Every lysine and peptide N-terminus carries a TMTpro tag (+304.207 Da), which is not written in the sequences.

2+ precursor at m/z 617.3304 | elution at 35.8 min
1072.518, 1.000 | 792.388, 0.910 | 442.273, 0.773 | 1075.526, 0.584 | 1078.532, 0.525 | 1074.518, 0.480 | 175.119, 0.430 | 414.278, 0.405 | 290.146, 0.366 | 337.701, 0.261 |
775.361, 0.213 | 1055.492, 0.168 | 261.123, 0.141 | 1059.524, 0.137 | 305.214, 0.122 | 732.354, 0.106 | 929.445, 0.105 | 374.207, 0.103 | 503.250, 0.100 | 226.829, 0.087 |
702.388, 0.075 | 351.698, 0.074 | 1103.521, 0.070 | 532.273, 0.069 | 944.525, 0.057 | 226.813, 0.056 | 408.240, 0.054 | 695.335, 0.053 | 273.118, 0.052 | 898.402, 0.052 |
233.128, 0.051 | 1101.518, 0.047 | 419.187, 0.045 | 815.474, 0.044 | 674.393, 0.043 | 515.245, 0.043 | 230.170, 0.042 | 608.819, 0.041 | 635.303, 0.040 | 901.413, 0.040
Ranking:
1) HPYLEDR | 0.99
Elemental formula: C49[13C]7H85N13[15N]2O16
Cleavages seen: 6 of 6
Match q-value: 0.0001
Neutral mass: 1232.646 Da
Order not fixed by the main ion series: none
Interpreted peaks:
y(1)	175.119
internal PY-CO	233.128
internal PY	261.123
y(2)-NH3	273.118
y(2)	290.146
cleaved tag	305.214
internal PYL	374.207
b(4)(2+)	408.240
a(1)	414.278
y(3)	419.187
b(1)	442.273
internal PYLE	503.250
y(4)-NH3	515.245
y(4)	532.273
p-NH3(2+)	608.819
a(3)	674.393
y(5)	695.335
b(3)	702.388
y(6)-NH3	775.361
y(6)	792.388
b(4)	815.474

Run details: Protease used: trypsin. For these measurements the instrument was Orbitrap Fusion Lumos.